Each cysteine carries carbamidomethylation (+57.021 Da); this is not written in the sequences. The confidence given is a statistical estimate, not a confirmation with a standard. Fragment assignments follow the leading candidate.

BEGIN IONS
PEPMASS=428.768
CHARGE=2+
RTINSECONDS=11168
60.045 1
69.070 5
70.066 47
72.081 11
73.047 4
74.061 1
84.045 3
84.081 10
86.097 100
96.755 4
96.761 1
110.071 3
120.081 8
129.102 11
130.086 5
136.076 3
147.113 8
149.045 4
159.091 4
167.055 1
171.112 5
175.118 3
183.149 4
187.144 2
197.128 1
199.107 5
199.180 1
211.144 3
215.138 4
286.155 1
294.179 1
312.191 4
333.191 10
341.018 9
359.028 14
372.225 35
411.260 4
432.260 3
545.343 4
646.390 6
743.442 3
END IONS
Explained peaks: 70.066: immonium P | 72.081: immonium V | 74.061: immonium T | 84.081: immonium K-NH3 | 86.097: immonium L/I | 129.102: y1-H2O | 130.086: y1-NH3 | 147.113: y1 | 159.091: immonium W | 171.112: int(PT-CO) | 183.149: a2 | 187.144: int(TL-CO) | 197.128: int(TL-H2O) | 199.107: int(PT) | 211.144: b2 | 215.138: int(TL) | 286.155: int(VW) | 294.179: b3-H2O | 312.191: b3 | 333.191: y2 | 372.225: y6++ | 411.260: int(PTLV) | 432.260: y3 | 545.343: y4 | 646.390: y5 | 743.442: y6
Proposed peptides:
- IPTLVWK (99%)
Bonds covered: 6 of 6
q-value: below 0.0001
Protein: Uncharacterized protein (TRIADDRAFT_52896, B3RMR5)
Residues: 218-224
Order not fixed by the main ion series: none

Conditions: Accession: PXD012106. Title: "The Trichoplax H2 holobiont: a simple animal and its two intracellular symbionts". The sample analysed here came from Trichoplax sp. H2. Experimental condition: material: whole animals. Peptides were produced with trypsin as the protease. Spectra from Q Exactive, fragmentation method HCD.